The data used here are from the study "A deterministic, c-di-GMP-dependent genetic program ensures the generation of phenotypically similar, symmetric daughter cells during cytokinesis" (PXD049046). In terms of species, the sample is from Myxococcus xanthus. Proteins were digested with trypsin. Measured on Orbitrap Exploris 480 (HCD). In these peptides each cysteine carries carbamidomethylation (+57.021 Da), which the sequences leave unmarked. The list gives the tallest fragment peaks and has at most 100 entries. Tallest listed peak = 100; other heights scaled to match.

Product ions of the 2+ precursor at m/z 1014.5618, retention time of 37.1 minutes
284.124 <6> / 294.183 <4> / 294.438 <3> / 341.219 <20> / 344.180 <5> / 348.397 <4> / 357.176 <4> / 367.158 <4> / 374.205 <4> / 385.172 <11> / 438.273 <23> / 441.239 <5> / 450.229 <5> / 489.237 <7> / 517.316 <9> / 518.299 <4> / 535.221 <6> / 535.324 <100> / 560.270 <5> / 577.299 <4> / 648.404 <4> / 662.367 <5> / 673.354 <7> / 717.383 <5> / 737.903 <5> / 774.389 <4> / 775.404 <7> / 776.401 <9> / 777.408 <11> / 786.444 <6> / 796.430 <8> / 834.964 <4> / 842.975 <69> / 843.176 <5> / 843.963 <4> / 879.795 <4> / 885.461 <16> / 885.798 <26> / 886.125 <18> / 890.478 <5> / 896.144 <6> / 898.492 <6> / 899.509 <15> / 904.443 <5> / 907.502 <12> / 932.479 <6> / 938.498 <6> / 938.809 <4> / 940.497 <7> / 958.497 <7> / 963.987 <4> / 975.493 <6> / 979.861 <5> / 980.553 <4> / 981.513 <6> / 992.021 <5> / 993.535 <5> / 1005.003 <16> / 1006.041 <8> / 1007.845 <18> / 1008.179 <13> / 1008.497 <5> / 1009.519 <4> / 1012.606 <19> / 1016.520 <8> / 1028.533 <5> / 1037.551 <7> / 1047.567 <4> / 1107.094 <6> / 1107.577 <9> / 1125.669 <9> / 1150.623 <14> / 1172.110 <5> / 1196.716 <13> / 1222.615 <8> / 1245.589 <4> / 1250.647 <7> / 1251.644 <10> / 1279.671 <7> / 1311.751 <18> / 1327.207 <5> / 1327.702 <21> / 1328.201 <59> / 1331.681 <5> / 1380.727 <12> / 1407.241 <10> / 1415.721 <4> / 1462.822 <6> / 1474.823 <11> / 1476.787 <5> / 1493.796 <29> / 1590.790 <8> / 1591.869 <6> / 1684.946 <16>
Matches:
* TLEPLYDAIINHIPPPPK (confident)
Mods: none; Molecular formula: C96H150N22O26; Calculated mass: 2027.1092 Da; Intensity explained: 45%; Backbone bonds with an ion: 13 of 17; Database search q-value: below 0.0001; Residues the ladder does not order: T1-L2, N11-H12, P16-K18
Fragment annotation:
| m/z | ion |
|---|---|
| 341.219 | y3 |
| 344.180 | b3 |
| 374.205 | internal-PLY |
| 438.273 | y4 |
| 441.239 | b4 |
| 489.237 | internal-PLYD |
| 518.299 | y5-17 |
| 535.324 | y5 |
| 560.270 | internal-PLYDA |
| 648.404 | y6 |
| 673.354 | internal-PLYDAI |
| 717.383 | b6 |
| 737.903 | y13^2+ |
| 842.975 | y15^2+ |
| 898.492 | y16-18^2+ |
| 899.509 | y8 |
| 907.502 | y16^2+ |
| 1006.041 | prec-17^2+ |
| 1012.606 | y9 |
| 1016.520 | b9 |
| 1125.669 | y10 |
| 1196.716 | y11 |
| 1311.751 | y12 |
| 1380.727 | b12 |
| 1474.823 | y13 |
| 1476.787 | b13-17 |
| 1493.796 | b13 |
| 1684.946 | y15 |